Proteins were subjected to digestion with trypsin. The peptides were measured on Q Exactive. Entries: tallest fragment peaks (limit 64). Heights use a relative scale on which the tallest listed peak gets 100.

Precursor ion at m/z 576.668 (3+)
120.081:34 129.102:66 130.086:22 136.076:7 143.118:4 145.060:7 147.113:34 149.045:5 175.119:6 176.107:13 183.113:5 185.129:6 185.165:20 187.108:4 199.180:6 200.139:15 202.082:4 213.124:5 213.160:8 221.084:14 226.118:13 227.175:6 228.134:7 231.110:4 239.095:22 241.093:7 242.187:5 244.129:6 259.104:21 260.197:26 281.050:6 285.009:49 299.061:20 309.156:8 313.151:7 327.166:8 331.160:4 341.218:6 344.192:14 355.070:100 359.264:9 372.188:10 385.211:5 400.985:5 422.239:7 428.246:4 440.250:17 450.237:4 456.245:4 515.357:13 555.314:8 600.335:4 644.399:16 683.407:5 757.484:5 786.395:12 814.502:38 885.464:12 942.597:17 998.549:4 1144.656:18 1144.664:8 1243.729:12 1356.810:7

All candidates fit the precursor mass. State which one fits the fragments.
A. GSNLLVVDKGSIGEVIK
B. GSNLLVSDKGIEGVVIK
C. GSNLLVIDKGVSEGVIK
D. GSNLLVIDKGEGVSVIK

Answer: B
Per candidate, the matched b and y ions number 10 for A, 15 for B, 9 for C and 9 for D.

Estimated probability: 0.99
Matched peaks: 129.102 -> y1-H2O+; 130.086 -> y1-NH3+; 145.060 -> b2+; 147.113 -> y1+; 231.110 -> a3+; 241.093 -> b3-H2O+; 242.187 -> y2-H2O+; 259.104 -> b3+; 260.197 -> y2+; 313.151 -> int. SDK-H2O; 331.160 -> int. SDK; 341.218 -> int. NLL; 344.192 -> a4+; 359.264 -> y3+; 372.188 -> b4+; 385.211 -> int. EGVV; 515.357 -> y5+; 644.399 -> y6+; 757.484 -> y7+; 786.395 -> b8+; 814.502 -> y8+; 942.597 -> y9+; 1144.656 -> y11+; 1243.729 -> y12+; 1356.810 -> y13+